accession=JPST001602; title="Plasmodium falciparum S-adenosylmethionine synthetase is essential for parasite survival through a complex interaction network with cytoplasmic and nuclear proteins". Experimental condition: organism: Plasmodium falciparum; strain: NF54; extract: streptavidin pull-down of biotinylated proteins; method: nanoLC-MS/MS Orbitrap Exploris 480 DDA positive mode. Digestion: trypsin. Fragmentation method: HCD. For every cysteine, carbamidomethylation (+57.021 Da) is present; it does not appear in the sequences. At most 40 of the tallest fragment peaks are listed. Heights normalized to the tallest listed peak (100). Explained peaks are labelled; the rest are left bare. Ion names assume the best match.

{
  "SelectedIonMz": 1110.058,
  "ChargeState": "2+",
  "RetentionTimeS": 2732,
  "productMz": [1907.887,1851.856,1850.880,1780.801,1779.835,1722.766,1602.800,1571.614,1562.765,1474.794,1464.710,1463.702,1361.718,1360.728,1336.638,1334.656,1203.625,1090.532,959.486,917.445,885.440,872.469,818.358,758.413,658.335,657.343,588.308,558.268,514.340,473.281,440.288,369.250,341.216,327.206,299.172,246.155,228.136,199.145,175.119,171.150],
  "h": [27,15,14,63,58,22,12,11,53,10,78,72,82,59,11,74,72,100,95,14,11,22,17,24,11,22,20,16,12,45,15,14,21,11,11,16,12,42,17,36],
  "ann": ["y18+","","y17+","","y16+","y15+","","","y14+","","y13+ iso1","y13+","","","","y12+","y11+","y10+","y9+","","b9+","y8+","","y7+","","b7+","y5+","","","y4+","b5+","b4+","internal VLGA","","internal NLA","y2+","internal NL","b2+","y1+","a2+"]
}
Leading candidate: VVLGAGCVEMLMSNAVDNLAR [secure]
Mods: only the fixed ones | Molecular formula: C92H159N27O30S3 | Bonds covered: 17 of 20 | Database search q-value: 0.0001